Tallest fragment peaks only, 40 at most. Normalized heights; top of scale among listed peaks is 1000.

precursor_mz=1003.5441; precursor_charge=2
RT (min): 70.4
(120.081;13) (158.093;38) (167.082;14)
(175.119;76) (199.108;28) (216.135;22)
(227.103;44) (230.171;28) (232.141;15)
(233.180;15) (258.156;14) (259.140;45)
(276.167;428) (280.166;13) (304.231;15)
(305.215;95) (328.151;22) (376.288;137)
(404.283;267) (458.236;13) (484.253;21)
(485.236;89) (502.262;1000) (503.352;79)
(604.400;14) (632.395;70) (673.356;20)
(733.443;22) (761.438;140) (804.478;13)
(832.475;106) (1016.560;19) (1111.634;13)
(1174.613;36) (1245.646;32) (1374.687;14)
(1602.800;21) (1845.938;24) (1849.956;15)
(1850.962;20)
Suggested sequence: [TMTpro]-VVEEAPSIFLDPETR (very strong, 99%)
Matched intensity: 94%; Backbone bonds with an ion: 9 of 14; Species: Rattus norvegicus; Observed mass: 2005.074 Da; Stretches of unproven order: P6-S7, I8-D11, P12-E13
Peaks accounted for:
- y4, 502.262
- y2, 276.167
- b1, 404.283
- b4, 761.438
- a1, 376.288
- b5, 832.475
- tag ion, 305.215
- y4-NH3, 485.236
- b2, 503.352
- y1, 175.119
- b3, 632.395
- y2-NH3, 259.140
- int(PE), 227.103
- y1-NH3, 158.093
- y10, 1174.613
- y11, 1245.646
- int(PE-CO), 199.108
- int(PET), 328.151
- a4, 733.443
- y14, 1602.800
- y4-H2O, 484.253
- int(PSIFLD), 673.356
- b7, 1016.560
- a3, 604.400
- y2-H2O, 258.156
- y12, 1374.687
- a5, 804.478
- b8-H2O, 1111.634
- immonium F, 120.081

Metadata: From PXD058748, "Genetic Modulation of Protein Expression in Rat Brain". Derived from Rattus norvegicus. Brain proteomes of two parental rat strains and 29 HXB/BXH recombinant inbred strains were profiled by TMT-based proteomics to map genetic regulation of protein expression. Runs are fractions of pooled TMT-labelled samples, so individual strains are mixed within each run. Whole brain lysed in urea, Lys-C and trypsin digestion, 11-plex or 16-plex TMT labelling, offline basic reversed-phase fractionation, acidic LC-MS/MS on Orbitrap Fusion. Sample conditions: material: whole brain. The protease used was trypsin. Instrument: Orbitrap Fusion (fragmentation by HCD).